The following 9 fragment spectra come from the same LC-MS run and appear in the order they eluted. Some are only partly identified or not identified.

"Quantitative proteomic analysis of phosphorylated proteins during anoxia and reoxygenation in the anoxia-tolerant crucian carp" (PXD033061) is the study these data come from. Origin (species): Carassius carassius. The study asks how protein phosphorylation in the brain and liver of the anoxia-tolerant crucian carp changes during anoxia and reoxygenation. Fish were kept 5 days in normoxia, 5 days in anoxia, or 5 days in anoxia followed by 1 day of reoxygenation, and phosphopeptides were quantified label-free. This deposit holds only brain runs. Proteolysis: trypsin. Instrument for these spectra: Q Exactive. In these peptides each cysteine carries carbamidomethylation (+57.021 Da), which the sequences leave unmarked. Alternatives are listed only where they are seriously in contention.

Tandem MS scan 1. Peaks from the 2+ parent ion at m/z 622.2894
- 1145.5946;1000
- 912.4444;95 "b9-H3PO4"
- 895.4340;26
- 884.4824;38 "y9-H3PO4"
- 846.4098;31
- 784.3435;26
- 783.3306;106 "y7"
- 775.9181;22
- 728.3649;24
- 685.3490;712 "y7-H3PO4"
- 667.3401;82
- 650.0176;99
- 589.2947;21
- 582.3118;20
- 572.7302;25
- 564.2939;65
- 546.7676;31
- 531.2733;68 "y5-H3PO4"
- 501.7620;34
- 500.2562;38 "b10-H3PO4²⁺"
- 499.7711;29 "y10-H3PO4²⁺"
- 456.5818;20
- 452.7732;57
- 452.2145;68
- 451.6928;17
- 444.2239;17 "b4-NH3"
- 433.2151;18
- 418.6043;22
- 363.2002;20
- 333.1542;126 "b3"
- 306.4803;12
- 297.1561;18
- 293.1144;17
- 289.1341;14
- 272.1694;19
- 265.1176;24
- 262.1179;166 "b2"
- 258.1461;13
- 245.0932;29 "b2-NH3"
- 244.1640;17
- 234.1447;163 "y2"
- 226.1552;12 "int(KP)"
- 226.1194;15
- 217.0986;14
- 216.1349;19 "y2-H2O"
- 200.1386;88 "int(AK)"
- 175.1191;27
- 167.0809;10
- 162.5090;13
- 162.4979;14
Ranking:
1. FNAKPGS[Phospho]LDSK | high
Calculated monoisotopic mass: 1242.5646 Da; Precursor mass error: -0.3 ppm; Matched intensity: 47%; Backbone bonds with an ion: 4 of 10

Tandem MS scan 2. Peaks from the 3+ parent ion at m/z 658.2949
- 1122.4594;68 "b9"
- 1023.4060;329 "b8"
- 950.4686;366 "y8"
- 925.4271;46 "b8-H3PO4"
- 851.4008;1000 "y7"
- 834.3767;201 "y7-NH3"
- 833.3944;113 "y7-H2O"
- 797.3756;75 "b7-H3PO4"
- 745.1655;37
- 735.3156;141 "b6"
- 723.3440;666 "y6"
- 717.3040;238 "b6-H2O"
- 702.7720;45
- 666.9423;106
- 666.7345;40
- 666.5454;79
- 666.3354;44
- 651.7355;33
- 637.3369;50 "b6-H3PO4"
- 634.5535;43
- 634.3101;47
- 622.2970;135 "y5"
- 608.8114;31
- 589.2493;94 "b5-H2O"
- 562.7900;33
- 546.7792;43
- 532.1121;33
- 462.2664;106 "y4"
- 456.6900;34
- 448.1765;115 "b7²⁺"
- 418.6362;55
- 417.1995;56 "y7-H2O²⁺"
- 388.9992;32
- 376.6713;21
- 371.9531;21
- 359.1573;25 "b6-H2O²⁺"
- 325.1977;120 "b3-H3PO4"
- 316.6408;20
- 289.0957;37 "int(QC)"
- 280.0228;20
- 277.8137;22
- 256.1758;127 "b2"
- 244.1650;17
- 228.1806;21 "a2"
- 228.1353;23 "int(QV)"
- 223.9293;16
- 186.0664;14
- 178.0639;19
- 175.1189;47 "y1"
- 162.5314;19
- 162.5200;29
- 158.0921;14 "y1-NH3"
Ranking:
1. RVS[Phospho]PSQCQVQTCSSLR | high
Calculated monoisotopic mass: 1971.8656 Da; Precursor mass error: -1.4 ppm; Matched intensity: 82%; Backbone bonds with an ion: 9 of 15

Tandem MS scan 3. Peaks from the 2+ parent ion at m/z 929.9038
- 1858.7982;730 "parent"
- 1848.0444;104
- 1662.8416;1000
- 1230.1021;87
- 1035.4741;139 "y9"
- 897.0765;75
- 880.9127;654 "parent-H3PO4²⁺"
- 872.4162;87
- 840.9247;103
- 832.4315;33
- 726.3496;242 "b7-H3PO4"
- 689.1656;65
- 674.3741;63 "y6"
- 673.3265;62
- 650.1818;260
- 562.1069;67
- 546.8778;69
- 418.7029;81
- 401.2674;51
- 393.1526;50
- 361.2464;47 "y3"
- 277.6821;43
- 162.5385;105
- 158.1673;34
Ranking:
1. GISDQRS[Phospho]PPS[Phospho]PSELTK | low
2. GIS[Phospho]DQRSPPS[Phospho]PSELTK | very low

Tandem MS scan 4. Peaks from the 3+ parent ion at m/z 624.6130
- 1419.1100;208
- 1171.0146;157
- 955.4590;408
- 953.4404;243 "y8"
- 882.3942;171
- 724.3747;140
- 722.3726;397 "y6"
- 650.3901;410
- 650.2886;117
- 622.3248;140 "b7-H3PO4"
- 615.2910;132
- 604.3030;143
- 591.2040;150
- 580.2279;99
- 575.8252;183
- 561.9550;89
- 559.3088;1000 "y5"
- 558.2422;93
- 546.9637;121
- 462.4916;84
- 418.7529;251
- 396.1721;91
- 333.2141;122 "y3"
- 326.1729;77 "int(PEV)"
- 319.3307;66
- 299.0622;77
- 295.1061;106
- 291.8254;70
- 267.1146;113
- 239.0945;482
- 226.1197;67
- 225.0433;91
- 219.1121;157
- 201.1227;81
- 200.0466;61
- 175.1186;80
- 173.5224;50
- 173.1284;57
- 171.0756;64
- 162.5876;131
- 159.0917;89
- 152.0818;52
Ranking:
1. S[Phospho]PTPLSGAQACYPEVSK | medium
2. SPT[Phospho]PLSGAQACYPEVSK | very low
3. SPTPLS[Phospho]GAQACYPEVSK | very low

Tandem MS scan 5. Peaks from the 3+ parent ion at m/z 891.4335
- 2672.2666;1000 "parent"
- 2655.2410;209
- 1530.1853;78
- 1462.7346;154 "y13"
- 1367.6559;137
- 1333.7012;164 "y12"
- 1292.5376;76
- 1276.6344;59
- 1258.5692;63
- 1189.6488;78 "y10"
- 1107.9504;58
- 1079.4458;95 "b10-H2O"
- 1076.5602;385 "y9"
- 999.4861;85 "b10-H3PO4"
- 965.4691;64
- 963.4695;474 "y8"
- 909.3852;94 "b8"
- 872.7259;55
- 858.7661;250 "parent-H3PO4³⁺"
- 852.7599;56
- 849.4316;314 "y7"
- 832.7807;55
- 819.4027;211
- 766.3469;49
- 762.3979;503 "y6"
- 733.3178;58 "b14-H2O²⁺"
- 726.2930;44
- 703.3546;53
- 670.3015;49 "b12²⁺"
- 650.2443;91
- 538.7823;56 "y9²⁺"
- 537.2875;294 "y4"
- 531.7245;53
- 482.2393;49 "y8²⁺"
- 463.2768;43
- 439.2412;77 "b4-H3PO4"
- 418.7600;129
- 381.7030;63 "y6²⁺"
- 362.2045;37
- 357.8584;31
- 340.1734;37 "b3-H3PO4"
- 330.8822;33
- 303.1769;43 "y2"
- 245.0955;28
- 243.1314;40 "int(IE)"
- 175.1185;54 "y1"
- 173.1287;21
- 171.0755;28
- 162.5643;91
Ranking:
1. RNS[Phospho]VGSLDSTIEGSIINSPQPHQR | medium
2. RNSVGS[Phospho]LDSTIEGSIINSPQPHQR | very low

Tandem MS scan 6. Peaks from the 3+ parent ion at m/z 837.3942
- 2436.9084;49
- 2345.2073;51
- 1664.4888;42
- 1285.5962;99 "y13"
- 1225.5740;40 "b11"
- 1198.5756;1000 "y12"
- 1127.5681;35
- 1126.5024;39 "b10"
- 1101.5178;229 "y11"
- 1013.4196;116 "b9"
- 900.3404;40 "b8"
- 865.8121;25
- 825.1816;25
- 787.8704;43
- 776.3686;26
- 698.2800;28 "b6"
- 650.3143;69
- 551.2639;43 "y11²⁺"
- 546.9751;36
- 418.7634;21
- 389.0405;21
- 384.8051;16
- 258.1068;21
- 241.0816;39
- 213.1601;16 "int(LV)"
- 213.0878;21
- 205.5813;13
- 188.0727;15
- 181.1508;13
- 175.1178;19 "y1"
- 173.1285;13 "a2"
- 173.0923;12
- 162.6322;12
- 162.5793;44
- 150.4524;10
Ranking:
1. SLS[Phospho]KSDSDLLVSPPGEEETGLGGR | very low
2. SLSKS[Phospho]DSDLLVSPPGEEETGLGGR | very low
3. S[Phospho]LSKSDSDLLVSPPGEEETGLGGR | very low

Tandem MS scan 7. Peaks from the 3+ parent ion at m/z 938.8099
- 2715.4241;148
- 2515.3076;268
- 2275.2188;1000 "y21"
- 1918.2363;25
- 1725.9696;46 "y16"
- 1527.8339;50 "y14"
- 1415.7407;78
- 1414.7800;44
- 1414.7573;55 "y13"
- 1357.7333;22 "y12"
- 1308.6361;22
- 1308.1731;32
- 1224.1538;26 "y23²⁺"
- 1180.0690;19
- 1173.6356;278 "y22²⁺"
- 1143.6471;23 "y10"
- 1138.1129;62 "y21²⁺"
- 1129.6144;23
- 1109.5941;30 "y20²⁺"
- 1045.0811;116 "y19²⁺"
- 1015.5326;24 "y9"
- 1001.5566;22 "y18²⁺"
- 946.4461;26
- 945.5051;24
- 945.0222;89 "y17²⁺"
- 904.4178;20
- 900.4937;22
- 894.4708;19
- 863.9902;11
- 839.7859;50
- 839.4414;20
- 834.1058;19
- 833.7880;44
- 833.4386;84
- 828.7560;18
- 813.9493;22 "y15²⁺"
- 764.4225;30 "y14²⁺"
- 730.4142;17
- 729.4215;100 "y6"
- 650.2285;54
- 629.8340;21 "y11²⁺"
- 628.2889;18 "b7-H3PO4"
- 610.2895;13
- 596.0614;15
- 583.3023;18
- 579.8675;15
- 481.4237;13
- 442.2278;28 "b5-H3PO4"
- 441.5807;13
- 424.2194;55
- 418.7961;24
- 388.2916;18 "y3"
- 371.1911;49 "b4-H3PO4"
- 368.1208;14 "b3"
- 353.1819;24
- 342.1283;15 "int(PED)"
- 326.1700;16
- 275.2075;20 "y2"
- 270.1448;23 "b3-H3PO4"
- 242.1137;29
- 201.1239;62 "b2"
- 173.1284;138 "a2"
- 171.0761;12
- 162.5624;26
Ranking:
1. SLS[Phospho]TAGESLYVVLGVDKNTAPEDIKK | fairly high
2. S[Phospho]LSTAGESLYVVLGVDKNTAPEDIKK | very low
Calculated monoisotopic mass: 2813.4100 Da; Precursor mass error: -0.7 ppm; Matched intensity: 64%; Backbone bonds with an ion: 19 of 25

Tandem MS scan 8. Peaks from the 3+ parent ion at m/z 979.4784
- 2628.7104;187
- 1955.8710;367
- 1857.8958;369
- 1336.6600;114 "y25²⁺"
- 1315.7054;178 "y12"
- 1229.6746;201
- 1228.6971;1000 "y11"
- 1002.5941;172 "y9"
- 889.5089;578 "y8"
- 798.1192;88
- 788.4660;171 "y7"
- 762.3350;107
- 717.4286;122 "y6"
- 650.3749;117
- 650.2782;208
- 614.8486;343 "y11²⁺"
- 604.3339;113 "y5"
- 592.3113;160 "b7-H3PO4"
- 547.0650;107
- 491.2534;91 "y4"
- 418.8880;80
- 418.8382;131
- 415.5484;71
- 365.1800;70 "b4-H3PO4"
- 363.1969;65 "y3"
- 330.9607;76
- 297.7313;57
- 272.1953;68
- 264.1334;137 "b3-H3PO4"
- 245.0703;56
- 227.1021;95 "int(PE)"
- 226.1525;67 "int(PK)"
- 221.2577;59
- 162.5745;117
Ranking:
1. S[Phospho]PPTAGVPKPSFDEMSPELTALLQSTR | fairly high
2. SPPTAGVPKPS[Phospho]FDEMSPELTALLQSTR | very low
3. SPPT[Phospho]AGVPKPSFDEMSPELTALLQSTR | very low
Calculated monoisotopic mass: 2935.4038 Da; Precursor mass error: +3.2 ppm; Matched intensity: 58%; Backbone bonds with an ion: 10 of 26

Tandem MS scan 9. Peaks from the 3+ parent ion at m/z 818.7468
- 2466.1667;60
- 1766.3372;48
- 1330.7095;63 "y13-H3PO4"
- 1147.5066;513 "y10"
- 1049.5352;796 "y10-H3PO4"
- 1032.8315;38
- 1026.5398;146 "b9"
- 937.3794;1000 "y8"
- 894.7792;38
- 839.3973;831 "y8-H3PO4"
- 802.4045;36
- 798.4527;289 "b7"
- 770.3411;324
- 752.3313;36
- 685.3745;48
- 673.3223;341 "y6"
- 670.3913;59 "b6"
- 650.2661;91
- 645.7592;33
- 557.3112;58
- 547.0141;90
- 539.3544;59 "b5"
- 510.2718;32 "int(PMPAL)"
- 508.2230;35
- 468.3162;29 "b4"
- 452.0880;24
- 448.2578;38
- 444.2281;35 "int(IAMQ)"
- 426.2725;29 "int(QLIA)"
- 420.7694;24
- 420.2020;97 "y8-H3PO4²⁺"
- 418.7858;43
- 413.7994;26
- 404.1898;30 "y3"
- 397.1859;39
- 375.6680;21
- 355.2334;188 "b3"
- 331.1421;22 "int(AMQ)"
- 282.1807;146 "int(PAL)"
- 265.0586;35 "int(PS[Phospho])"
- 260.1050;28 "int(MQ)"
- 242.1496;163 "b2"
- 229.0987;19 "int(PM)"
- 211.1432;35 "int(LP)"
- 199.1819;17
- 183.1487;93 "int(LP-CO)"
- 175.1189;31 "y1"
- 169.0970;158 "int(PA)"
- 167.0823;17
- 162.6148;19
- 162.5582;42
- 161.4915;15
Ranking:
1. IQLIAMQPMPALPLPS[Phospho]PTANDR | high
Calculated monoisotopic mass: 2453.2212 Da; Precursor mass error: -1.1 ppm; Matched intensity: 81%; Backbone bonds with an ion: 12 of 21